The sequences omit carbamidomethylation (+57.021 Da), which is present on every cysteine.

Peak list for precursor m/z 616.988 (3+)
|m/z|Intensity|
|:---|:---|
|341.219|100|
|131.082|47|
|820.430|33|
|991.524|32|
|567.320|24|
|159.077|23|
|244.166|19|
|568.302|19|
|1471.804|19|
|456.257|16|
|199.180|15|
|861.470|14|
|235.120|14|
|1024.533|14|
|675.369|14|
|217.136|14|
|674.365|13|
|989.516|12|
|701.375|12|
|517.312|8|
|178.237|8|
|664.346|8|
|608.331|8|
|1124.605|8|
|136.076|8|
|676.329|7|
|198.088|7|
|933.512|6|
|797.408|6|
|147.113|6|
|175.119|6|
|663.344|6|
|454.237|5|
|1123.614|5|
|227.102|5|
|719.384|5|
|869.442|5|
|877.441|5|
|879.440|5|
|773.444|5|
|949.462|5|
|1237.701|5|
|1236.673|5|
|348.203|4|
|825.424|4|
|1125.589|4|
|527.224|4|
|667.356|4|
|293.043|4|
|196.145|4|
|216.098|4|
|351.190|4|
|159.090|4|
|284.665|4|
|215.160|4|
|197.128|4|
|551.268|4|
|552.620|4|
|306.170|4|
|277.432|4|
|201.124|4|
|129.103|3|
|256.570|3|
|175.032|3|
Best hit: SAGYPHLVLNTEPEPPK
Confidence in the match: very high, 99%
Lower-ranked matches: -
Formula: C84H129N21O26; Theoretical neutral mass: 1847.9418 Da; Share of listed intensity explained: 47%; Protein's organism: Trichoplusia ni; Precursor neutral mass: 1847.942 Da
Fragment ions: y3 (341.219); a2 (131.082); y5 (567.320); b2 (159.077); y2 (244.166); b11-H2O²⁺ (568.302); internal PH (235.120); y9 (1024.533); Y immonium (136.076); b3-H2O (198.088); y7 (797.408); y1 (147.113); y10 (1123.614); internal EP (227.102); y11 (1236.673); internal PHL (348.203); b8 (825.424); b3 (216.098); y1-H2O (129.103)

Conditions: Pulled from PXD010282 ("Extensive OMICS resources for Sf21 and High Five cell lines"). Species listed for the study: Spodoptera frugiperda and Trichoplusia ni. Conditions of this sample: strain: High Five; material: cells; extract: tryptic peptides, high pH reversed-phase prefractionated; method: MaxQuant Andromeda peak list, HCD FTMS. Enzyme used for proteolysis: trypsin. Fragment m/z values are singly charged equivalents where a charge could be assigned, and as recorded otherwise.